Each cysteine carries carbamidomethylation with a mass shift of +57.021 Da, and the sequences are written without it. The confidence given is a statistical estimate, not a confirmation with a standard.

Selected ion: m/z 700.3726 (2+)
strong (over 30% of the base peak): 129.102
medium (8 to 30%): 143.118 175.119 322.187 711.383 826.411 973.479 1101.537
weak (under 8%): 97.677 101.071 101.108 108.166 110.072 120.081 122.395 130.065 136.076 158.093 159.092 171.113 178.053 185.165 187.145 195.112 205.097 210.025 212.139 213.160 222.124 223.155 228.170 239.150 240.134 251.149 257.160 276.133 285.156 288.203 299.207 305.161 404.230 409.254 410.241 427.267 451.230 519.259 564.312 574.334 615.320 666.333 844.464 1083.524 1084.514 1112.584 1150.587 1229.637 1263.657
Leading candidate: AVKQFDFIEFR, probability 99%
PTMs: none; Chemical formula: C67H98N16O17; Monoisotopic mass: 1398.7296 Da; Precursor mass error: +0.8 ppm; Share of listed intensity explained: 55%; Bonds covered: 9 of 10; Protein's organism: Leishmania tarentolae; Stretches of unproven order: A1-V2
Identified fragments: 175.119 y1; 322.187 y2; 451.230 y3; 564.312 y4; 711.383 y5; 826.411 y6; 973.479 y7; 1101.537 y8; 1229.637 y9; 615.320 y9^2+; 171.113 b2; 299.207 b3; 427.267 b4; 574.334 b5; 158.093 y1-NH3; 305.161 y2-NH3; 1083.524 y8-H2O; 1084.514 y8-NH3; 409.254 b4-H2O; 410.241 b4-NH3; 143.118 a2; 228.170 int(VK); 257.160 int(KQ); 276.133 int(QF); 404.230 int(KQF); 519.259 int(KQFD); 101.071 immonium Q; 101.108 immonium K; 120.081 immonium F

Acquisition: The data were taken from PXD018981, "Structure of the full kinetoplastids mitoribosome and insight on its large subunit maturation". Species in the dataset: Leishmania tarentolae and Trypanosoma cruzi cruzi. Proteins precipitated in cold ammonium acetate/methanol, digested with trypsin, analysed by nanoLC-MS/MS on a Q Exactive Plus with EASY-nanoLC 1000, label-free. Digestion was done with trypsin. Fragmentation | HCD.